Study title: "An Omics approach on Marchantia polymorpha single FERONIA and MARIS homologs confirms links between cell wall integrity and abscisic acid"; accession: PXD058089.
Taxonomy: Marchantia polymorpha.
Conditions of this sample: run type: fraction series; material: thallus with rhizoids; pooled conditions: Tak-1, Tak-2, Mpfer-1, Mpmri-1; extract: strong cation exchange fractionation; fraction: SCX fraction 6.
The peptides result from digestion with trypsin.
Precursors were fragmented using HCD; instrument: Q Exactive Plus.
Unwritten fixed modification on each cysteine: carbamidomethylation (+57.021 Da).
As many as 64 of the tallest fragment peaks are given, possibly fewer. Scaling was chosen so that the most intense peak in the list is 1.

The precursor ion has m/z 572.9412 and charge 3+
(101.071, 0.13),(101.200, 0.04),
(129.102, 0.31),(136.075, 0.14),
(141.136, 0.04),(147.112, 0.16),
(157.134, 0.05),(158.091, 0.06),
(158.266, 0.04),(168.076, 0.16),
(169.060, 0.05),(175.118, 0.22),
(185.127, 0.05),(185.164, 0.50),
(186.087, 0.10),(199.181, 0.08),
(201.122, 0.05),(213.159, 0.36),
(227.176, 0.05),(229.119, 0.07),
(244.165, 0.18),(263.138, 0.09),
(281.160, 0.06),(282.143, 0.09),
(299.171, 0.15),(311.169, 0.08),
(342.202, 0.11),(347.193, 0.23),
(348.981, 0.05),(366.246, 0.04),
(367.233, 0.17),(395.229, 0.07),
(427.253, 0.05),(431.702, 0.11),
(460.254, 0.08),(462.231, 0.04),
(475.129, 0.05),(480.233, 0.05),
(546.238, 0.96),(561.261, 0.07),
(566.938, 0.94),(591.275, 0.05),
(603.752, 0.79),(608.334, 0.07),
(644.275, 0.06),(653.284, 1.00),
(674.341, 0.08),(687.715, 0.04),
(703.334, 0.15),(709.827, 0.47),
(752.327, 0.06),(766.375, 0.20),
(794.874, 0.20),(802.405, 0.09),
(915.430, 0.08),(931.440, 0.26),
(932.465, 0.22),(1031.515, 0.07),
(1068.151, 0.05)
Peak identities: 101.07 -> a(1) | 158.09 -> a(2) | 168.08 -> b(2)-H2O | 169.06 -> b(2)-NH3 | 175.12 -> y(1) | 185.16 -> internal IV-CO | 186.09 -> b(2) | 199.18 -> internal LI-CO | 213.16 -> internal IV | 227.18 -> internal LI | 281.16 -> b(3)-H2O | 282.14 -> b(3)-NH3 | 299.17 -> b(3) | 395.23 -> b(4)-NH3 | 431.70 -> y(7)^2+ | 462.23 -> y(4) | 546.24 -> y(10)^2+ | 566.94 -> parent-H2O^3+ | 591.28 -> y(5) | 603.75 -> y(11)^2+ | 608.33 -> b(6)-H2O | 644.28 -> y(12)-H2O^2+ | 653.28 -> y(12)^2+ | 709.83 -> y(13)^2+ | 766.38 -> y(14)^2+ | 794.87 -> y(15)^2+
Proposed sequence: QGLIVDGGDRDEEGTR
ID confidence: confident, 99%
Other candidates: none close
Formula: C68H113N23O29 | Error: -3.3 ppm | Explained intensity: 68% | Bonds covered: 10 of 15 | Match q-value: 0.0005 | Taxon: Marchantia polymorpha | Precursor neutral mass: 1715.802 Da | Order not shown by the fragments: G7-D9, R10-D11, E13-T15